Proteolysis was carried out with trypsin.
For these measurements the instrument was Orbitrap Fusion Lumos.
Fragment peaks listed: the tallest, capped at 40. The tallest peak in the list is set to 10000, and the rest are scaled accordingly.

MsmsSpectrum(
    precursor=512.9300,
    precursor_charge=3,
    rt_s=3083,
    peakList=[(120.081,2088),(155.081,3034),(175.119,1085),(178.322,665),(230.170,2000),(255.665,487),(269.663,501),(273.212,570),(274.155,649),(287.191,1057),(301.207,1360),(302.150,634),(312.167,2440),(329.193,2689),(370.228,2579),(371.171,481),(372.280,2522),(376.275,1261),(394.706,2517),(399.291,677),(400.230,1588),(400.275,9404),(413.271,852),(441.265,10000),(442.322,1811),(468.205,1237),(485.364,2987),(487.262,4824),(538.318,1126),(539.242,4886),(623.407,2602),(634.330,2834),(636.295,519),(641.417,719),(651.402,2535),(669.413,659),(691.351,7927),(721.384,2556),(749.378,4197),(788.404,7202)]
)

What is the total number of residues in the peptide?
It has 13 residues.

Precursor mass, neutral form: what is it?
It is 1535.768 Da, since (m/z − 1.00728) × 3 gives that value.

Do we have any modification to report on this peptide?
Yes, namely a TMT 6/10/11-plex tag on the N-terminus and phosphorylation on S2.

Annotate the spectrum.
175.119 -> y1 | 329.193 -> y3 | 400.230 -> y4 | 487.262 -> y5 | 634.330 -> y6 | 691.351 -> y7 | 788.404 -> y8 | 394.706 -> y8++ | 301.207 -> b1 | 468.205 -> b2 | 539.242 -> b3 | 636.295 -> b4 | 749.378 -> b5 | 312.167 -> y3-NH3 | 370.228 -> b2-H3PO4 | 441.265 -> b3-H3PO4 | 538.318 -> b4-H3PO4 | 651.402 -> b5-H3PO4 | 273.212 -> a1 | 721.384 -> a5 | 155.081 -> PG internal | 302.150 -> PGF internal | 120.081 -> immonium F | 230.170 -> tag ion

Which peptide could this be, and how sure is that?
(+229.16)-AS(+79.97)APLPGFSAPGR, 0.99